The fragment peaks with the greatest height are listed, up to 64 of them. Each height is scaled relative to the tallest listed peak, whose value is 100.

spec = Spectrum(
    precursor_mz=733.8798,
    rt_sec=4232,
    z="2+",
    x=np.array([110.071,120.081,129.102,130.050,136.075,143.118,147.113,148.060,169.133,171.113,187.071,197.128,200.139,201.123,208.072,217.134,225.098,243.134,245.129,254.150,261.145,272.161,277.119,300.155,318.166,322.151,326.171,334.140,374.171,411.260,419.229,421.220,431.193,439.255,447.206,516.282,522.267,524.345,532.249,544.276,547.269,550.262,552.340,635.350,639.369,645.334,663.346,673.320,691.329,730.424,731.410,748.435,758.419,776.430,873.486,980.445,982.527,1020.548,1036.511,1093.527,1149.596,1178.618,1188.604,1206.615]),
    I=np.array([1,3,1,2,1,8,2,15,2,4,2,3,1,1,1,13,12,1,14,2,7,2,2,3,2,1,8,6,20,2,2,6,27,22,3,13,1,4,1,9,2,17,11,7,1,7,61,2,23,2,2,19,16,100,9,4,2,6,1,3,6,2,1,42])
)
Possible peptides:
- SHPVELIPFEGIE [0.99]
Calculated monoisotopic mass: 1465.7453 Da | Error: -0.2 ppm | Intensity explained: 91% | Bonds covered: 11 of 12 | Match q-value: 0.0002 | Order not shown by the fragments: S1-H2
Annotated peaks:
- b7+, 776.430
- b6+, 663.346
- b11+, 1206.615
- int. PFEG, 431.193
- y6+, 691.329
- int. PVEL, 439.255
- int. PFE, 374.171
- a7+, 748.435
- b5+, 550.262
- b7-H2O+, 758.419
- y1+, 148.060
- int. PF, 245.129
- int. PF-CO, 217.134
- b2+, 225.098
- int. PVELI, 552.340
- b8+, 873.486
- int. PFEGI, 544.276
- int. PVE, 326.171
- int. GI-CO, 143.118
- b6-H2O+, 645.334
- y2+, 261.145
- a6+, 635.350
- b4+, 421.220
- b10+, 1149.596
- int. FEG, 334.140
- b9+, 1020.548
- int. GI, 171.113
- imm. F, 120.081
- y4+, 447.206
- y3-H2O+, 300.155
- int. PV, 197.128
- y1-H2O+, 130.050
- int. EG, 187.071
- y6-H2O+, 673.320
- y3+, 318.166
- int. PV-CO, 169.133
- int. FE, 277.119
- a11+, 1178.618
- a5+, 522.267
- b3+, 322.151
- b5-H2O+, 532.249
- b11-H2O+, 1188.604
- y2-H2O+, 243.134
- imm. H, 110.071

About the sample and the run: For digestion, trypsin was used. Measured on Orbitrap Exploris 480.